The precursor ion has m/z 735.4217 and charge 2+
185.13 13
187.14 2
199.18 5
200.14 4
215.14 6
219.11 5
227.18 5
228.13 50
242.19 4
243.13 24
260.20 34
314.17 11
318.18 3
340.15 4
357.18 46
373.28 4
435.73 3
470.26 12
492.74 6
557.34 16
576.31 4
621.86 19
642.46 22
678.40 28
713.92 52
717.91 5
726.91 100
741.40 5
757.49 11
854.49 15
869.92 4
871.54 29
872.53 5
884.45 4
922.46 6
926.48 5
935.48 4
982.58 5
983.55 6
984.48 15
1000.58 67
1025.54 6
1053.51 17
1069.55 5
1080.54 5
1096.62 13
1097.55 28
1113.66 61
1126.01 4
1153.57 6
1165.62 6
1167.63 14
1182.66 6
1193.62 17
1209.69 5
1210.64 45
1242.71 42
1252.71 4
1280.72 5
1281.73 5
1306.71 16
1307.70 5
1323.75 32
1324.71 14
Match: [Carbamyl]-ALELENDRLLLK (secure)
Modified residues: carbamylation on the N-terminus
Monoisotopic mass: 1468.8249 Da
Precursor error: +2.7 ppm
Matched intensity: 71%
Bonds covered: 10 of 11
Protein match: Lamin-B2 (LMNB2, Q03252)
Protein's organism: Homo sapiens
Measured neutral mass: 1468.829 Da
Residues whose order the peaks leave open: L11-K12
Fragment matches: int LL-CO = 199.18, a2 = 200.14, int LE-CO = 215.14, int LL = 227.18, b2 = 228.13, y2-H2O = 242.19, int LE = 243.13, y2 = 260.20, b3 = 357.18, y3 = 373.28, b4 = 470.26, b8++ = 492.74, y9++ = 557.34, y10++ = 621.86, y5 = 642.46, y11++ = 678.40, precursor-NH3++ = 726.91, y6 = 757.49, y7 = 871.54, y8-H2O = 982.58, y8-NH3 = 983.55, b8 = 984.48, y8 = 1000.58, b9-NH3 = 1080.54, b9 = 1097.55, y9 = 1113.66, b10-NH3 = 1193.62, b10 = 1210.64, y10 = 1242.71, b11-NH3 = 1306.71

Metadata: organism=Homo sapiens. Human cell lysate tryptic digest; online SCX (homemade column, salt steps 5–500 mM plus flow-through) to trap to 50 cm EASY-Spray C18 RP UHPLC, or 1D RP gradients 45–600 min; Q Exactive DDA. Recorded for this sample: run type: fraction series; material: cell lysate tryptic digest; method: 2D SCX-RP UHPLC-MS/MS, long gradients; fraction: SCX 20 mM salt step. Proteins were subjected to digestion with trypsin. The peptide ions were fragmented by HCD.